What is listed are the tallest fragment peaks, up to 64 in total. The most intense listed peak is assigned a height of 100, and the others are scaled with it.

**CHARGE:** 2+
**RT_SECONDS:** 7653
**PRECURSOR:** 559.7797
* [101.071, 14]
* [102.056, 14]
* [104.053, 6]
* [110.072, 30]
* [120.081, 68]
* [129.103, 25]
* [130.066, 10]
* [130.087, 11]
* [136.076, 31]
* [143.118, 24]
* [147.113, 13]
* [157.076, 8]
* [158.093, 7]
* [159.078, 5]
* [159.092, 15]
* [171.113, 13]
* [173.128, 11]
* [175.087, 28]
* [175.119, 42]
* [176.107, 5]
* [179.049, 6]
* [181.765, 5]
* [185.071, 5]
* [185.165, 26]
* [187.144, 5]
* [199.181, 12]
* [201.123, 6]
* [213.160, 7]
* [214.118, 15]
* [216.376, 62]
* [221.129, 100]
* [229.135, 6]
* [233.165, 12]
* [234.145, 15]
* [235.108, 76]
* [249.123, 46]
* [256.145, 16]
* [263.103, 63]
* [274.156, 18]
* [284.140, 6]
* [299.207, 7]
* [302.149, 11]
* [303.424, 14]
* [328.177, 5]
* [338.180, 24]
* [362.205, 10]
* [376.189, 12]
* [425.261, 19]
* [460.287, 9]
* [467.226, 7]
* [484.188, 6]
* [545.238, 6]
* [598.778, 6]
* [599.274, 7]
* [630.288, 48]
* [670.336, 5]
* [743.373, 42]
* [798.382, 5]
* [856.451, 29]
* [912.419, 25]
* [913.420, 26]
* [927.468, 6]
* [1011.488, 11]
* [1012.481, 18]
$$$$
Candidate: DFLIYEYR
Reliability: almost certain
Calculated monoisotopic mass: 1117.5444 Da; Mass error: +0.4 ppm; Matched intensity: 37%; Protein match: Sodium channel regulatory subunit beta-3 (SCN3B, Q9NY72); Measured neutral mass: 1117.545 Da
Matched peaks: immonium E = 102.056; immonium F = 120.081; immonium Y = 136.076; y1-NH3+ = 158.093; y1+ = 175.119; a2+ = 235.108; b2+ = 263.103; y2+ = 338.180; b3+ = 376.189; y3+ = 467.226; y4+ = 630.288; y5+ = 743.373; y6+ = 856.451

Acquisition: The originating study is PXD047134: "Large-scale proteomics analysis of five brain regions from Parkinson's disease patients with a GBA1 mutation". This one is from Homo sapiens. Non-targeted proteomics of post-mortem brain tissue from Parkinson's disease patients with a GBA1 mutation, idiopathic Parkinson's disease patients and matched controls. The study asks how protein levels and pathways differ between these groups across five brain regions. The proteins were cleaved with trypsin. Which instrument and fragmentation? Q Exactive HF and HCD.